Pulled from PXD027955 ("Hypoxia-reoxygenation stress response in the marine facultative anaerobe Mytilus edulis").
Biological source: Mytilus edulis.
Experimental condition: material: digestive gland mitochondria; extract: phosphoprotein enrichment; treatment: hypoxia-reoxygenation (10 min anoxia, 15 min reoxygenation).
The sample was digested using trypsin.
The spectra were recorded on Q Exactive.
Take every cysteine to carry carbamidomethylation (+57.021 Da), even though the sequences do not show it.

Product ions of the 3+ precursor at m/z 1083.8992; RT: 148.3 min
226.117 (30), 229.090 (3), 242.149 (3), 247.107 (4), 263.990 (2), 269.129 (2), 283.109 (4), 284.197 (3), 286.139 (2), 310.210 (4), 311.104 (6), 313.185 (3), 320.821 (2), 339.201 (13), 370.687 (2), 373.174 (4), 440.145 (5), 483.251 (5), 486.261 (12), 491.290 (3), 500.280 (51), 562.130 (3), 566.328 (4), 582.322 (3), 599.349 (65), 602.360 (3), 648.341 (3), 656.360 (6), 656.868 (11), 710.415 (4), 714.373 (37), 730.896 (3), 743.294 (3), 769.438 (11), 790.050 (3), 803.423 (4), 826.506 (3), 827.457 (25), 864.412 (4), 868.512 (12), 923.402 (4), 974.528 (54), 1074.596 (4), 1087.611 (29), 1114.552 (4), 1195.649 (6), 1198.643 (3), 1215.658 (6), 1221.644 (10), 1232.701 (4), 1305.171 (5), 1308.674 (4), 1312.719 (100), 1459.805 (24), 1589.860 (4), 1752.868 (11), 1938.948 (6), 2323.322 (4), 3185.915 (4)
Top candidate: DKEIGILVNNVGVM(ox)YEFPQLFLDVPVER, probability 0.99
PTMs: oxidation on M14; Theoretical neutral mass: 3248.6791 Da; Error: -1.0 ppm; Share of listed intensity explained: 81%; Source protein: Hydroxysteroid dehydrogenase-like protein 1,Very-long-chain 3-oxoacyl-CoA reductase,Very-long-chain 3-oxoacyl-CoA reductase-B,Inactive hydroxysteroid dehydrogenase-like protein 1 (MEDL_39692, A0A8S3T7W0); Protein positions: 142-169; Species: Mytilus edulis; Measured neutral mass: 3248.676 Da
Marked peaks:
b2-H2O: 226.12
int(NN): 229.09
int(QL): 242.15
int(M(ox)Y-CO): 283.11
int(IGI): 284.20
int(M(ox)Y): 311.10
int(PQL): 339.20
b3: 373.17
int(M(ox)YE): 440.15
y4-NH3: 483.25
b4: 486.26
y4: 500.28
y5-NH3: 582.32
y5: 599.35
y11-NH3++: 648.34
b6: 656.36
y11++: 656.87
y6: 714.37
b7: 769.44
y7: 827.46
b8: 868.51
y8: 974.53
y9: 1087.61
b11: 1195.65
y10-NH3: 1198.64
y10: 1215.66
y11: 1312.72
y12: 1459.81